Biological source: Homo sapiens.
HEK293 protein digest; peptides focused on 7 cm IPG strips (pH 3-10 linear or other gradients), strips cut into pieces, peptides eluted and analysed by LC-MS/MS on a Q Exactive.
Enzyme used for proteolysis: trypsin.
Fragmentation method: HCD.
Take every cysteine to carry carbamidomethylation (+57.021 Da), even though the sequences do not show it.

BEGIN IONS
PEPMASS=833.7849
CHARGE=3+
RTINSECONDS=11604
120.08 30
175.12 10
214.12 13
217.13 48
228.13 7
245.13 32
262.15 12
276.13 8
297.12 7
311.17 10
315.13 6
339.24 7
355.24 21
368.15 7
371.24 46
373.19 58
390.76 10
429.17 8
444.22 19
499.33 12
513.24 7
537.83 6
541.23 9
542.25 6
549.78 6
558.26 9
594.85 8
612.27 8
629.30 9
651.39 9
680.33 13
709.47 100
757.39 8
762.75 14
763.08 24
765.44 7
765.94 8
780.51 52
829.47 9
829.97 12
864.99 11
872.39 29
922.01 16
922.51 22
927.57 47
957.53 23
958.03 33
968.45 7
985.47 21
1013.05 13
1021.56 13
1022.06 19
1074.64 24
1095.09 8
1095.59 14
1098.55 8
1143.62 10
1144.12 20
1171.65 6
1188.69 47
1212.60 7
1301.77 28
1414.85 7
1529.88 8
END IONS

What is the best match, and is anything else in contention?
[Carbamyl]-GLPFQANAQDIINFFAPLKPVR [0.99]

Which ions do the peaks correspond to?
120.08	F immonium
175.12	y(1)
214.12	b(2)
217.13	internal PF-CO
228.13	internal IN
245.13	internal PF
276.13	internal FQ
311.17	b(3)
315.13	internal AQD
339.24	internal PLK
355.24	y(6)²⁺
371.24	y(3)
373.19	internal PFQ
390.76	y(7)²⁺
429.17	internal NAQD
444.22	internal PFQA
499.33	y(4)
537.83	y(9)²⁺
558.26	internal PFQAN
594.85	y(10)²⁺
629.30	internal PFQANA
651.39	y(11)²⁺
709.47	y(6)
762.75	y(20)³⁺
763.08	y(20)³⁺ 13C
765.44	y(13)²⁺
765.94	y(13)²⁺ 13C
780.51	y(7)
829.47	y(14)²⁺
829.97	y(14)²⁺ 13C
864.99	y(15)²⁺
922.01	y(16)²⁺
922.51	y(16)²⁺ 13C
927.57	y(8)
957.53	y(17)²⁺
958.03	y(17)²⁺ 13C
1013.05	y(18)-NH3²⁺
1021.56	y(18)²⁺
1022.06	y(18)²⁺ 13C
1074.64	y(9)
1095.09	y(19)²⁺
1095.59	y(19)²⁺ 13C
1143.62	y(20)²⁺
1144.12	y(20)²⁺ 13C
1171.65	y(10)-NH3
1188.69	y(10)
1301.77	y(11)
1414.85	y(12)
1529.88	y(13)